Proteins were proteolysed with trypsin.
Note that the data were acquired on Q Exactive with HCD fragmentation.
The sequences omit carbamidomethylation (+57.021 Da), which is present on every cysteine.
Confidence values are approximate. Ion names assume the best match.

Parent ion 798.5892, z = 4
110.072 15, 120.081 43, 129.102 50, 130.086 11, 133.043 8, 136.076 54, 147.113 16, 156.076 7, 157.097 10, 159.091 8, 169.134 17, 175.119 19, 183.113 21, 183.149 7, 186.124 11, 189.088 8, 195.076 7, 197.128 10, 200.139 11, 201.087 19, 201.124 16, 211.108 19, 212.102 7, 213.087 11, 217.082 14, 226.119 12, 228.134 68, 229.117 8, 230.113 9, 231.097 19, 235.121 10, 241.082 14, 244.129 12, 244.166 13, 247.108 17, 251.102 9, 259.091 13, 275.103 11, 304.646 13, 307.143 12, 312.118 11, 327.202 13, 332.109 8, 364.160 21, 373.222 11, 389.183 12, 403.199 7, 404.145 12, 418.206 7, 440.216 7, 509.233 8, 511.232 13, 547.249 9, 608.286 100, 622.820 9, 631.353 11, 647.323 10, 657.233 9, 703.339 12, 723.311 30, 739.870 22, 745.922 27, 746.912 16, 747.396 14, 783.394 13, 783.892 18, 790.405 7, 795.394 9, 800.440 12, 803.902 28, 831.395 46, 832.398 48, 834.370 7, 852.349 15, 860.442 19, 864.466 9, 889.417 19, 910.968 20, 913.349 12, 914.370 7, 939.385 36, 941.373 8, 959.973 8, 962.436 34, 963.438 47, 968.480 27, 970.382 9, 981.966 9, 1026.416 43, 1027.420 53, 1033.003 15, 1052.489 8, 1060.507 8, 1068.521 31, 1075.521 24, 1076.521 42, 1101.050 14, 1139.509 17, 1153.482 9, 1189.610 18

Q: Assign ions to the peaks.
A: 147.113 [y1 +K], 307.143 [y2 +C], 364.160 [y3 +G], 511.232 [y4 +F], 608.286 [y5 +P], 304.646 [y5 2+], 723.311 [y6 +D], 852.349 [y7 +E], 1026.416 [y9 +SS], 1139.509 [y10 +L], 228.134 [b2 +LN], 327.202 [b3 +V], 1153.482 [b10], 129.102 [y1-H2O], 130.086 [y1-NH3], 211.108 [b2-NH3], 200.139 [a2], 332.109 [int SED], 110.072 [imm. H], 120.081 [imm. F], 133.043 [imm. C(cam)], 136.076 [imm. Y], 1027.420 [y9 M+1]

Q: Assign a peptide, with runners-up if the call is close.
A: {"LNVEGEHCDVCKEGFYDLSSEDPFGCK": "99%"}

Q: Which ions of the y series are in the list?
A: y1, y2, y3, y4, y5, y6, y7, y9 and y10.

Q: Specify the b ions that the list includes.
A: b2, b3 and b10.